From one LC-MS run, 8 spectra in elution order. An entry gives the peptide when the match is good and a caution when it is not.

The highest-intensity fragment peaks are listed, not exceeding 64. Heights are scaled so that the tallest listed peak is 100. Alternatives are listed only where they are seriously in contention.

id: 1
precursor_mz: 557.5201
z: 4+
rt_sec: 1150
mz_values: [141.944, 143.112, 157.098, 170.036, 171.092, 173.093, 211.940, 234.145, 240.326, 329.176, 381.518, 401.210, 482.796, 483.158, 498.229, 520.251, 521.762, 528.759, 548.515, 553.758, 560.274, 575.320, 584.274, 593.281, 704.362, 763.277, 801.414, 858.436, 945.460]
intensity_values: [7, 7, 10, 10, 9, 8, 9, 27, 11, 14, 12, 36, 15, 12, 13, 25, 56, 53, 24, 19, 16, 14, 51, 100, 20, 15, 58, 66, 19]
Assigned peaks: 593.281 b11^2+, 858.436 y8, 801.414 y7, 521.762 y10^2+, 584.274 b11-H2O^2+, 401.210 y7^2+, 234.145 y2, 520.251 b10-H2O^2+, 704.362 y6, 945.460 y9, 575.320 y5, 329.176 b3, 173.093 a2
Match: EAKPSDRN[+0.9840]GTQPSGPENQVSK
How sure: 70%
Competing matches: EAKPSDRNGTQ[+0.9840]PSGPENQVSK [20%]

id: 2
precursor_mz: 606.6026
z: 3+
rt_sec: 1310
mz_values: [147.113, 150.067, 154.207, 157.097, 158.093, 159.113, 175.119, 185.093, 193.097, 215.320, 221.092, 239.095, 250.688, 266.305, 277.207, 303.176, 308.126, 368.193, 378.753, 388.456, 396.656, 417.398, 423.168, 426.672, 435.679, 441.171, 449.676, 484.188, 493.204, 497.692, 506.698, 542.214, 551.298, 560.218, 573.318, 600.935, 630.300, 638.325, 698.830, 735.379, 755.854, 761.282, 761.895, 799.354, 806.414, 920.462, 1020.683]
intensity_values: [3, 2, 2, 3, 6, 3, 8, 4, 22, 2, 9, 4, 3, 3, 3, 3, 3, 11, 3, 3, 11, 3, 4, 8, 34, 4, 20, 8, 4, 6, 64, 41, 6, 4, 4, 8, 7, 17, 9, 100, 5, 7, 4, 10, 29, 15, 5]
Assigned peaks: 735.379 y7, 506.698 b10^2+, 542.214 b11^2+, 806.414 y8, 193.097 a2, 449.676 b9^2+, 638.325 y6, 920.462 y9, 368.193 y7^2+, 799.354 y16^2+, 221.092 b2, 175.119 y1, 600.935 parent-NH3^3+, 761.282 b8, 497.692 b10-H2O^2+, 551.298 y5, 158.093 y1-NH3, 755.854 y15^2+, 185.093 PS internal, 560.218 b5, 303.176 y3, 308.126 b3, 157.097 PS-CO internal
Match: GYSDHGGSHNAPSTFGAR
How sure: 99%

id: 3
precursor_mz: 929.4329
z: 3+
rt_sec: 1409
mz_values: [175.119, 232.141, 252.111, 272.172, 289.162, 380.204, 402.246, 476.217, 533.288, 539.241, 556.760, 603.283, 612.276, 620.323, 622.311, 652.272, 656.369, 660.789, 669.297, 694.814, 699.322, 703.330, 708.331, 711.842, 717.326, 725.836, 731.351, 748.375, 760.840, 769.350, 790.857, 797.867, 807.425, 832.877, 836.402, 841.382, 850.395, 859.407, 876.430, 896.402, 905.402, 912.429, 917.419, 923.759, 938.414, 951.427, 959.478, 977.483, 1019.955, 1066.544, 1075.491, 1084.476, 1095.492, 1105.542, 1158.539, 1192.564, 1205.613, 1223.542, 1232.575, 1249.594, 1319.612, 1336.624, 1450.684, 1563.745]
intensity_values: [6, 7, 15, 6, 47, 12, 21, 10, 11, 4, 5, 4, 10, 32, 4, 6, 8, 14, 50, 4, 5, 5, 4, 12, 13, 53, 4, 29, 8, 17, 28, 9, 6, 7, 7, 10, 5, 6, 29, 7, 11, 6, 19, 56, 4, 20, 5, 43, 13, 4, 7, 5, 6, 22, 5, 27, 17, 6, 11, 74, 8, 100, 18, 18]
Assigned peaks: 1336.624 y13, 1249.594 y12, 923.759 parent-NH3^3+, 725.836 b14^2+, 669.297 b13^2+, 289.162 y3, 977.483 y9, 620.323 y6, 876.430 y8, 748.375 y7, 1192.564 y11, 1105.542 y10, 402.246 y4, 951.427 b9, 1450.684 b14, 1563.745 y15, 769.350 b15^2+, 252.111 b2, 660.789 b13-NH3^2+, 717.326 b14-NH3^2+, 1019.955 b20^2+, 380.204 b3, 533.288 y5, 905.402 b18^2+, 1232.575 y12-NH3, 612.276 b12^2+, 476.217 b9^2+, 841.382 b17^2+, 797.867 b16^2+, 760.840 b15-NH3^2+, 1319.612 y13-NH3, 896.402 b18-H2O^2+, 832.877 b17-NH3^2+, 836.402 b8, 232.141 y2, 1075.491 b21-NH3^2+, 1095.492 b11, 175.119 y1, 1223.542 b12, 859.407 y8-NH3, 959.478 y9-H2O, 603.283 y6-NH3, 539.241 b11-H2O^2+, 731.351 b7-H2O
Match: HNKPANSSN[+0.9840]GSQNLSGSQTQQSMIGGR
How sure: 95%

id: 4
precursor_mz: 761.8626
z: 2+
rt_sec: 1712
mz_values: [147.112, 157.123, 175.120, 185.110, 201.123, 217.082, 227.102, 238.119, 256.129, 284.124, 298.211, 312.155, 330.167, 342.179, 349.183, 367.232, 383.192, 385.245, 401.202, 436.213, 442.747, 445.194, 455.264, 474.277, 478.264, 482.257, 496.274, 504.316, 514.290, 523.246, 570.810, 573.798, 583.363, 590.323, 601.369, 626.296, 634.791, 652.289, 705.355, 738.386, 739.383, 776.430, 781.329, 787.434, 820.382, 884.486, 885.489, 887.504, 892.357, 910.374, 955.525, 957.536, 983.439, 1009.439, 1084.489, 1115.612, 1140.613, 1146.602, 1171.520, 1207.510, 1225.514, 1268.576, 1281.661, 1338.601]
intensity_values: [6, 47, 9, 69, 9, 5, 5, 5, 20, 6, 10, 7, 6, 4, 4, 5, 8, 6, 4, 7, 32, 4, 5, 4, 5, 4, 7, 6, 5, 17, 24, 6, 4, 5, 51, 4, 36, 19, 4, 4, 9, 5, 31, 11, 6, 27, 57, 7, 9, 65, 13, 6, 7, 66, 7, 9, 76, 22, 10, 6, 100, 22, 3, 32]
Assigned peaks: 1225.514 y11, 1009.439 y9, 910.374 y8, 1338.601 y12, 781.329 y7, 652.289 y6, 523.246 y5, 298.211 b3, 175.120 y1, 892.357 y8-H2O, 436.213 y4, 496.274 b5-H2O, 312.155 ISE-H2O internal, 1207.510 y11-H2O, 385.245 b4, 330.167 ISE internal, 367.232 b4-H2O, 514.290 b5, 349.183 y3, 445.194 SEVE internal
Match: AIISEVEEESSSSR
How sure: 99%

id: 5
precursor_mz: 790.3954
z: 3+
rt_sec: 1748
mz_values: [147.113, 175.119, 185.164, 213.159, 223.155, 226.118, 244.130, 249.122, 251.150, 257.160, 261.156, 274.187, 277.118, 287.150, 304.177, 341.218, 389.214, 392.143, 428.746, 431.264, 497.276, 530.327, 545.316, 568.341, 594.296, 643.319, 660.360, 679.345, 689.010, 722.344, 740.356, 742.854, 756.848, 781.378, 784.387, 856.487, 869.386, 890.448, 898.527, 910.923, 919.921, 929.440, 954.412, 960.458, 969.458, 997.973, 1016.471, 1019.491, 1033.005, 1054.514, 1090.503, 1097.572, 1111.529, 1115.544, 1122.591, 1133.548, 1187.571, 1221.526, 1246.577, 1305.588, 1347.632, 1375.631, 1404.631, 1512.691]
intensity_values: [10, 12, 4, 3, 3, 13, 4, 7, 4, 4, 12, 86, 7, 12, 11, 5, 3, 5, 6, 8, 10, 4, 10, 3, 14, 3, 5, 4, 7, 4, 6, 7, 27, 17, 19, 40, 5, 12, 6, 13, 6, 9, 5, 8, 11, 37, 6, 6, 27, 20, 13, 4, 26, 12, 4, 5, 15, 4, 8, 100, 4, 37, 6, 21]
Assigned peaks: 856.487 y8, 1375.631 b13, 997.973 b19^2+, 756.848 b14^2+, 1033.005 y20^2+, 1111.529 b21^2+, 1512.691 b14, 1054.514 b20^2+, 784.387 parent-NH3^3+, 910.923 b17-H2O^2+, 226.118 PQ internal, 287.150 b2-NH3, 261.156 y2, 1115.544 b11, 969.458 b18^2+, 304.177 b2, 147.113 y1, 497.276 y9^2+, 929.440 b9, 1246.577 b12, 431.264 y4, 960.458 b18-H2O^2+, 689.010 y20^3+, 919.921 b17^2+, 428.746 y8^2+, 1016.471 b10, 1347.632 a13, 1122.591 y10, 244.130 y2-NH3, 530.327 y5
Match: FRPPTTGGDSVMEHPQTVGLNK as its M+1 isotope
How sure: 99%

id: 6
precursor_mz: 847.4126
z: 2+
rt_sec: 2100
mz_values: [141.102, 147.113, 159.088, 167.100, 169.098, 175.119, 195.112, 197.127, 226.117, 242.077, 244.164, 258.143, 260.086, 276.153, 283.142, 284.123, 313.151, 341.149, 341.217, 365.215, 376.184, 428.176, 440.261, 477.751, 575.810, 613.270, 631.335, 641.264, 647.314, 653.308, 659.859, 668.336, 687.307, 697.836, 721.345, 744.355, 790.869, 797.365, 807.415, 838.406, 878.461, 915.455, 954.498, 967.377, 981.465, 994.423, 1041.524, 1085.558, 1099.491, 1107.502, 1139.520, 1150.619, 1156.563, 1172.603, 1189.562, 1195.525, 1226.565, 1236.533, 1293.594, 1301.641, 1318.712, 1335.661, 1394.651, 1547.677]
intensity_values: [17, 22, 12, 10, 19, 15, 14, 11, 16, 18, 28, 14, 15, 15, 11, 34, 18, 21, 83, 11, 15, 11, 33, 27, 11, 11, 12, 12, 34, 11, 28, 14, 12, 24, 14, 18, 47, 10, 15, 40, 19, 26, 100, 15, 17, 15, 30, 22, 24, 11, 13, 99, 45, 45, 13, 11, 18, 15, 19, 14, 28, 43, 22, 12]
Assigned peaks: 1172.603 y11, 1335.661 y12, 838.406 parent-H2O^2+, 915.455 y8, 1085.558 y10, 147.113 y1, 341.149 b4-H2O, 242.077 b3-H2O, 260.086 b3, 276.153 y2, 668.336 y12^2+, 258.143 y2-H2O, 631.335 y6, 1547.677 b15
Match: N[+0.9840]GSVYSGIFHAANVEK
How sure: 80%

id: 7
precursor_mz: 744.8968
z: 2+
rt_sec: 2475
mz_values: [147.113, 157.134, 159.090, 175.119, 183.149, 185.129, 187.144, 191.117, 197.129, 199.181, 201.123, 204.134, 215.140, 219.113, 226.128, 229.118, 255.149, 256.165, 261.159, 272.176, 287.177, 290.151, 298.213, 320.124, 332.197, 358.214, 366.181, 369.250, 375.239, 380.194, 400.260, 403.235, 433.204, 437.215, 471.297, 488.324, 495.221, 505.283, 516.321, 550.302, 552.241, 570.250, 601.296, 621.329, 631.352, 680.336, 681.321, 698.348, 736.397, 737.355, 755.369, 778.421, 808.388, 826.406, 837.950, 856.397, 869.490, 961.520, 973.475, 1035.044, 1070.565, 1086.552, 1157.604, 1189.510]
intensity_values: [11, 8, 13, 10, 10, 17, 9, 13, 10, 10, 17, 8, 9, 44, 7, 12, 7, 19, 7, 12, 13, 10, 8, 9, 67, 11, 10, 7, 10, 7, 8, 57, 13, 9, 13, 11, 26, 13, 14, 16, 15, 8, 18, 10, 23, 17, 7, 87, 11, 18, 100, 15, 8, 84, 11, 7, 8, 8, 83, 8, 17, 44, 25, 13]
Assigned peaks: 755.369 y8, 698.348 y7, 826.406 y9, 973.475 y10, 332.197 b3, 403.235 b4, 219.113 b2, 1086.552 y11, 495.221 PPANN[+0.9840] internal, 1157.604 y12, 256.165 ALA internal, 601.296 y6, 185.129 AL internal, 552.241 PPANN[+0.9840]G internal, 516.321 b5, 433.204 y4, 191.117 a2, 488.324 a5, 147.113 y1, 375.239 a4, 157.134 AL-CO internal, 204.134 y2, 298.213 LAL internal, 261.159 LF internal, 681.321 y7-NH3, 380.194 PPAN internal, 369.250 ALAL internal
Match: FALALFAGPPANN[+0.9840]GK
How sure: 85%
Competing matches: FALALFAGPPAN[+0.9840]NGK [10%]
Positional isomers that this scan does not fully resolve.

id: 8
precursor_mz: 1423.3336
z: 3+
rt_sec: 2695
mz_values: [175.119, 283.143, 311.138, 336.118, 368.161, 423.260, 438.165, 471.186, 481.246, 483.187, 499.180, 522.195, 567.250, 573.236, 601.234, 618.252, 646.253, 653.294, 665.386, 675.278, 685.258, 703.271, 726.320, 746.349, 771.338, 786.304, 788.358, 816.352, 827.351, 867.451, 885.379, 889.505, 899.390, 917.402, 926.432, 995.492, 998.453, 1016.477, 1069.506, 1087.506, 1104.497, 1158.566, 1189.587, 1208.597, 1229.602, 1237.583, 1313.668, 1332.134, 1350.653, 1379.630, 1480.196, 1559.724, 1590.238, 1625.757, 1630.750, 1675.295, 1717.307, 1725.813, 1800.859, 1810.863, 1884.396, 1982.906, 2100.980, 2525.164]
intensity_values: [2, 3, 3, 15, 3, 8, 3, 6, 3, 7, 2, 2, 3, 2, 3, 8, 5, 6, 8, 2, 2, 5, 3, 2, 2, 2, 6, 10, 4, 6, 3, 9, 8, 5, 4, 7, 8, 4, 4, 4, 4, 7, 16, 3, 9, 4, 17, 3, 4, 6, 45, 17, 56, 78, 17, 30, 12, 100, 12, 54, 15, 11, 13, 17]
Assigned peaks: 1725.813 y32^2+, 1625.757 y30^2+, 1590.238 y29^2+, 1810.863 y34^2+, 1480.196 y27^2+, 1675.295 y31^2+, 1559.724 y13, 1630.750 y14, 336.118 b3, 1884.396 y35^2+, 2100.980 y19, 1717.307 y32-NH3^2+, 1800.859 y16, 816.352 b7, 1229.602 y10, 665.386 y5, 899.390 b8-H2O, 618.252 a5, 423.260 y3, 998.453 b9-H2O, 1158.566 y9, 483.187 GDYF internal, 995.492 y8, 788.358 a7, 867.451 y7, 471.186 a4, 703.271 b6, 646.253 b5, 917.402 b8, 1069.506 b10-H2O, 1016.477 b9, 1087.506 b10, 283.143 YF-CO internal, 481.246 YFGI internal, 368.161 YFG internal, 311.138 YF internal, 675.278 a6, 499.180 b4, 685.258 b6-H2O
Match: YGDYFGITVAGYPEAHPDVIGENGLASNEAYQSDLEYLK as its M+2 isotope
How sure: 99%

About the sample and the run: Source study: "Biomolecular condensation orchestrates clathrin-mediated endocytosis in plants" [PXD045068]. The sample was sourced from Arabidopsis thaliana. Experimental condition: strain: PSB-D; material: cell suspension culture. Digestion was done with trypsin. Instrument used: Q Exactive.